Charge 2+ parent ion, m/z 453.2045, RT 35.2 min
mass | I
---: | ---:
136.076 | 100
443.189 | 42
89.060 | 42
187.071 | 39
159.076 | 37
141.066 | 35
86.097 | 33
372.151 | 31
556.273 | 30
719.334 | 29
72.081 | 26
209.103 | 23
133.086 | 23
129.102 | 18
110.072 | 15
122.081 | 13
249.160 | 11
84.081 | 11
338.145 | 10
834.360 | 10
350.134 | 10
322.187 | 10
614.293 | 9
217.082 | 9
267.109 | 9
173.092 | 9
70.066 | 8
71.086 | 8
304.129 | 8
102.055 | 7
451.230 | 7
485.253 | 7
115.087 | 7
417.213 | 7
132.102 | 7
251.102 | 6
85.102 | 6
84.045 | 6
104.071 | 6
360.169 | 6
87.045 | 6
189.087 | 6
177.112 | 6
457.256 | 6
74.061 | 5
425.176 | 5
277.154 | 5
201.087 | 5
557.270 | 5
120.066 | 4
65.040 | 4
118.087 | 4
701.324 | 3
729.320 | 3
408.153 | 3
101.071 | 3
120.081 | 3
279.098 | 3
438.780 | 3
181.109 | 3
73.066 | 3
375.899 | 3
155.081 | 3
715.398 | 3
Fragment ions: 136.076 imm Y; 443.189 y4; 187.071 b2; 159.076 a2; 86.097 imm L/I; 372.151 y3; 556.273 y5; 719.334 y6; 209.103 internal AH; 110.072 imm H; 249.160 internal YL-CO; 338.145 internal AHE; 834.360 y7; 350.134 b3; 322.187 internal LAH; 217.082 y2-H2O; 267.109 internal HE; 102.055 imm E; 451.230 internal LAHE; 485.253 internal YLAH; 251.102 internal DY-CO; 84.045 imm E-H2O; 360.169 y6 2+; 425.176 y4-H2O; 277.154 internal YL; 701.324 y6-H2O; 279.098 internal DY; 181.109 internal AH-CO
Call: ADYLAHES (almost certain)
Mass error: +2.0 ppm | Bond coverage: 5 of 7 | Measured neutral mass: 904.394 Da | Residues the ladder does not order: H6-S8

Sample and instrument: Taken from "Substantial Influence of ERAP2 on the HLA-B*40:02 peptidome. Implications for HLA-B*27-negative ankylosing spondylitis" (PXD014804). The sample was taken from Homo sapiens. Sample details: strain: HMy2.C1R transfected with HLA-B*40:02; material: B lymphoblastoid cells; extract: HLA class I-bound peptides (W6/32 immunoaffinity, acid elution). The peptides under study were measured in the absence of a protease digestion step. Instrument and fragmentation method: Q Exactive, HCD.